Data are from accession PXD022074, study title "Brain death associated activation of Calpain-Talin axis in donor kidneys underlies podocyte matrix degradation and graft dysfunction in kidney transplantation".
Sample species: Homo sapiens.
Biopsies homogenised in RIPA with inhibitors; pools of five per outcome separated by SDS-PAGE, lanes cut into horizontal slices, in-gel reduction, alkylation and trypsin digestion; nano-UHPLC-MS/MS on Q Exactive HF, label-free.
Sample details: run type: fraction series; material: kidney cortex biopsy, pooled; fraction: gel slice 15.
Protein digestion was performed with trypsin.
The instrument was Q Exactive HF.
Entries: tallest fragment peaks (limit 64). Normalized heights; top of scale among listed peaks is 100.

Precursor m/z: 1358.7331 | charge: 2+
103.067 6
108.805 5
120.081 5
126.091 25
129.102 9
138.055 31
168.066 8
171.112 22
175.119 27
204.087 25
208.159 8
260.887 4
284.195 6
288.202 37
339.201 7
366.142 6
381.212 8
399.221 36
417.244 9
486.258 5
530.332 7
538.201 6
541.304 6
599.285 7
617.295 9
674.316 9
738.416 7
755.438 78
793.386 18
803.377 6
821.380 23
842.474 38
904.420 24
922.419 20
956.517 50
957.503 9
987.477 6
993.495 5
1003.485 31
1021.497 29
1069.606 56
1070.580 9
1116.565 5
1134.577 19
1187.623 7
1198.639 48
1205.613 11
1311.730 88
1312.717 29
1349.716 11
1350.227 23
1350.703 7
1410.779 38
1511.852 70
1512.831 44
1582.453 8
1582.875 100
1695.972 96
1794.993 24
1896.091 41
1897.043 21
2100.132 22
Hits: {"(+42.01)-KLDSMGFTVLATVLELNSPGAIELR": "90%"}
Modifications: acetylation on the N-terminus; Precursor error: -0.0 ppm; Matched intensity: 79%; Bonds covered: 22 of 24; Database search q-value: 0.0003; Protein: 11-beta-hydroxysteroid dehydrogenase type 2 (HSD11B2, P80365); Protein positions: 101-125; Taxon: Homo sapiens; Order taken from the database: P19-A21
Annotation:
- y1 +R, 175.119
- y2 +L, 288.202
- y3 +E, 417.244
- y4 +I, 530.332
- y7 +PGA, 755.438
- y8 +S, 842.474
- y9 +N, 956.517
- y10 +L, 1069.606
- y11 +E, 1198.639
- y12 +L, 1311.730
- y13 +V, 1410.779
- y14 +T, 1511.852
- y15 +A, 1582.875
- y16 +L, 1695.972
- y18 +TV, 1896.091
- y20 +GF, 2100.132
- b1 +(+42.01)-K, 171.112
- b2 +L, 284.195
- b3 +D, 399.221
- b4 +S, 486.258
- b5 +M, 617.295
- b6 +G, 674.316
- b7 +F, 821.380
- b8 +T, 922.419
- b9 +V, 1021.497
- b10 +L, 1134.577
- b11 +A, 1205.613
- y7-NH3, 738.416
- b3-H2O, 381.212
- b5-H2O, 599.285
- b7-H2O, 803.377
- b8-H2O, 904.420
- b9-H2O, 1003.485
- b10-H2O, 1116.565
- b11-H2O, 1187.623
- a7, 793.386
- p-H2O++, 1349.716
- p-NH3++, 1350.227
- int. PGAI, 339.201
- imm. F, 120.081